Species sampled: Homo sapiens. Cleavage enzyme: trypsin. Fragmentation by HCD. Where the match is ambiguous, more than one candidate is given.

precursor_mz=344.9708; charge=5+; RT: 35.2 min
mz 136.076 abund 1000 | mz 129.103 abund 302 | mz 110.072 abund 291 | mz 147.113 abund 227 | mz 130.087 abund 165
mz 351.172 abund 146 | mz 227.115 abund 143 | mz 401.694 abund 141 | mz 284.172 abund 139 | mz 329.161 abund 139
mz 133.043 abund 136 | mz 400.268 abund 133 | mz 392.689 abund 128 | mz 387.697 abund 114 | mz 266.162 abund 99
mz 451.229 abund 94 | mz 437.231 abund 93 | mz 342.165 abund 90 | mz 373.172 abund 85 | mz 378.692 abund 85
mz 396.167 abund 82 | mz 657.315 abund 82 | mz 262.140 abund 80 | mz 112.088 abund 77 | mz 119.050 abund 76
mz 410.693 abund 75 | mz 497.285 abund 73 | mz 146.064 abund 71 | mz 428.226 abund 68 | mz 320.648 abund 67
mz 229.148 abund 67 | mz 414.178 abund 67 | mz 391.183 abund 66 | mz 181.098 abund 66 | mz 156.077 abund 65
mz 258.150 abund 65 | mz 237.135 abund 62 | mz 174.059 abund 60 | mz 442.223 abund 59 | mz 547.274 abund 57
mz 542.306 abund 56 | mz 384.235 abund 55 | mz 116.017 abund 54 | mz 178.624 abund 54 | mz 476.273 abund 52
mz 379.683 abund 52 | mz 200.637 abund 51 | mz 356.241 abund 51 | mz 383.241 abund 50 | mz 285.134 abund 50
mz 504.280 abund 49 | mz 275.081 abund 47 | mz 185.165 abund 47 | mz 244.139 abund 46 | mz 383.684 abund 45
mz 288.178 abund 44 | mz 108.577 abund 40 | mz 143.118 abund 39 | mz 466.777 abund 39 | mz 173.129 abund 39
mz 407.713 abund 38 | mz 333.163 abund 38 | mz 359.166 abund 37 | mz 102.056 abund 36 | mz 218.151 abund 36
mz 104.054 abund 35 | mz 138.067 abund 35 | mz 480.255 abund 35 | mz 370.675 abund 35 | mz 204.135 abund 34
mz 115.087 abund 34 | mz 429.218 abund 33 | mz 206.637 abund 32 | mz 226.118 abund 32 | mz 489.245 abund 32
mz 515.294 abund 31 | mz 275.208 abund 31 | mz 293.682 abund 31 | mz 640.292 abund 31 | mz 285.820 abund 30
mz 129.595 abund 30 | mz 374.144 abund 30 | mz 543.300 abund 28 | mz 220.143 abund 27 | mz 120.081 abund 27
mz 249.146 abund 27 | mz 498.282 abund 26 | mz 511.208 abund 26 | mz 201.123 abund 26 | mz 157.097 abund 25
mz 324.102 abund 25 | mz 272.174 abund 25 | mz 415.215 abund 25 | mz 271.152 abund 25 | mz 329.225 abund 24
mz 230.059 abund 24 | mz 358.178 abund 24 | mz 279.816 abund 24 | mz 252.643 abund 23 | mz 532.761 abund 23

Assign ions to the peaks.
imm. Y at 136.076, y1-H2O at 129.103, imm. H at 110.072, y1 at 147.113, y1-NH3 at 130.087, b6^2 at 351.172, b2-NH3 at 227.115, b7^2 at 401.694, y2 at 284.172, y5^2 at 329.161, imm. C(cam) at 133.043, b7-H2O^2 at 392.689, y2-H2O at 266.162, b8^2 at 451.229, b6-H2O^2 at 342.165, y5 at 657.315, imm. R-NH3 at 112.088, y6^2 at 410.693, y4 at 497.285, y5-NH3^2 at 320.648, internal VH at 237.135, b8-H2O^2 at 442.223, y3 at 383.241, internal C[Carbamidomethyl]N at 275.081, b2 at 244.139, internal TV-CO at 173.129, b3 at 359.166, imm. E at 102.056, y4-NH3 at 480.255, y5-NH3 at 640.292, y4^2 at 249.146, internal C[Carbamidomethyl]NVH at 511.208, internal TV at 201.123, internal YC[Carbamidomethyl] at 324.102, b9^2 at 532.761

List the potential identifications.
* SRDGERTVYC[Carbamidomethyl]NVHK, very strong

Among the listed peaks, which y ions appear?
y1, y2, y3, y4, y5 and y6.

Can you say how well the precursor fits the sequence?
The calculated m/z comes out at 344.9695, for an error of +3.8 ppm.

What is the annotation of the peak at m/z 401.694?
The peak at m/z 401.694 is assigned to b7^2, which represents the first 7 residues (SRDGERT), charge 2+.

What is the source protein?
Transcription intermediary factor 1-beta (TRIM28, Q13263), residues 200 to 213.